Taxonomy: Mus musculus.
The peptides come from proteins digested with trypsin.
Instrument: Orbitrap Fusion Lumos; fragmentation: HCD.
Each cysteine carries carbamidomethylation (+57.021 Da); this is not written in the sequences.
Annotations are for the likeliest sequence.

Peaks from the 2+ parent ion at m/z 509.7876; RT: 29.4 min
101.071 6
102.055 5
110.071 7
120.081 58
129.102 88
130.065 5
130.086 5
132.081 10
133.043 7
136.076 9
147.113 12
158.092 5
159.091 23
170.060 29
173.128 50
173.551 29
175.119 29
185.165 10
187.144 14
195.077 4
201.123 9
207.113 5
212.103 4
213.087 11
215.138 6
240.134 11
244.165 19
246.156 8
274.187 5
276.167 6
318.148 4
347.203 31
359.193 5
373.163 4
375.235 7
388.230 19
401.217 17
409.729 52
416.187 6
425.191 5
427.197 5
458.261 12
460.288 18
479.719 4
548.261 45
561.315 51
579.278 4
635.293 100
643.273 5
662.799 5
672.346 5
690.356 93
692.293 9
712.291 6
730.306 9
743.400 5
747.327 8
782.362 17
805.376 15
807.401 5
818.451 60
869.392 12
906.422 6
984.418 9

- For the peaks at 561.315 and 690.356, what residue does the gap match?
  The two peaks differ by 129.041; this matches glutamate (E), residue mass 129.043.

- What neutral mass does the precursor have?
  Neutral mass = 2 × (m/z − 1.00728) = 1017.561 Da.

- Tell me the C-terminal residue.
  Arginine, R.

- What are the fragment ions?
  175.119 is y(1) +R, 276.167 is y(2) +T, 375.235 is y(3) +V, 561.315 is y(4) +W, 690.356 is y(5) +E, 818.451 is y(6) +K, 409.729 is y(6)++, 201.123 is b(2) +SL, 458.261 is b(4) +KE, 158.092 is y(1)-NH3, 672.346 is y(5)-H2O, 401.217 is y(6)-NH3++, 173.128 is a(2), 102.055 is imm E, 159.091 is imm W

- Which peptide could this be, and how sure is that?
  {"SLKEWVTR": "99%"}
Probably co-isolated: WEKTDSFSCNVR (3+, m/z 510.23): 274.187 is y(2), 388.230 is y(3), 548.261 is y(4), 635.293 is y(5), 747.327 is b(6), 782.362 is y(6), 869.392 is y(7), 984.418 is y(8)